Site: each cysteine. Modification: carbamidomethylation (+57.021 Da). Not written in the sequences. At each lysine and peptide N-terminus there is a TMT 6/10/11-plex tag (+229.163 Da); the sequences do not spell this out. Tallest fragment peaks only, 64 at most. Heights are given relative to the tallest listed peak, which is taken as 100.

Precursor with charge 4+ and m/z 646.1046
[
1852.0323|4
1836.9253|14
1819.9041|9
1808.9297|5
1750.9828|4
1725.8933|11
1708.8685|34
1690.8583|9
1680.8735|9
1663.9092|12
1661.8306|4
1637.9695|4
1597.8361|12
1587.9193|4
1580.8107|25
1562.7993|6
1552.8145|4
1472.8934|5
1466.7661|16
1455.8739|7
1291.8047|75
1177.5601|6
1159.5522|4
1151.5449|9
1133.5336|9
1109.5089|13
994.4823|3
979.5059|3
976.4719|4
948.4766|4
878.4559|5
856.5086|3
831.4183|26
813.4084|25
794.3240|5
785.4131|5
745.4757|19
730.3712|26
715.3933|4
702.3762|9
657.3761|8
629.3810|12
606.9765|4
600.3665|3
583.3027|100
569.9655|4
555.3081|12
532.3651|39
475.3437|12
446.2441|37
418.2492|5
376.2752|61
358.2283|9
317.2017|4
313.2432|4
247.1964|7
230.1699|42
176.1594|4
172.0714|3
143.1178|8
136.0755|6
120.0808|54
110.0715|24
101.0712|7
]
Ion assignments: y1 at 376.2752 | y2 at 475.3437 | y3 at 532.3651 | y5 at 745.4757 | y9 at 1472.8934 | y10 at 1587.9193 | y11 at 1750.9828 | y12 at 1852.0323 | b1 at 317.2017 | b2 at 446.2441 | b3 at 583.3027 | b4 at 730.3712 | b5 at 831.4183 | b6 at 994.4823 | b7 at 1109.5089 | b8 at 1466.7661 | b9 at 1580.8107 | b10 at 1708.8685 | b11 at 1836.9253 | y4-NH3 at 629.3810 | y6-NH3 at 856.5086 | y9-NH3 at 1455.8739 | b5-H2O at 813.4084 | b6-H2O at 976.4719 | b9-H2O at 1562.7993 | b10-H2O at 1690.8583 | b11-NH3 at 1819.9041 | a2 at 418.2492 | a3 at 555.3081 | a4 at 702.3762 | a9 at 1552.8145 | a10 at 1680.8735 | a11 at 1808.9297 | int. NG at 172.0714 | int. KNQ at 600.3665 | int. DKNQ at 715.3933 | imm. Q at 101.0712 | imm. H at 110.0715 | imm. F at 120.0808 | imm. Y at 136.0755 | intact tag at 230.1699
Candidate sequences:
* SEHFTYDKNQQVNGVK, 99%
Mods: only the fixed ones; Molecular formula: C106[13C]12H184N27[15N]3O34; Share of listed intensity explained: 77%; Bonds covered: 14 of 15; Species: Staphylococcus aureus; Residues the ladder does not order: V12-N13

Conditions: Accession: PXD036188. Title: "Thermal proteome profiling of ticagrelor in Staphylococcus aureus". Sample organism: Staphylococcus aureus. Sample details: tmt mix: ticagrelor doses and temperatures (2D thermal proteome profiling). Proteolysis: trypsin. Source instrument: Q Exactive.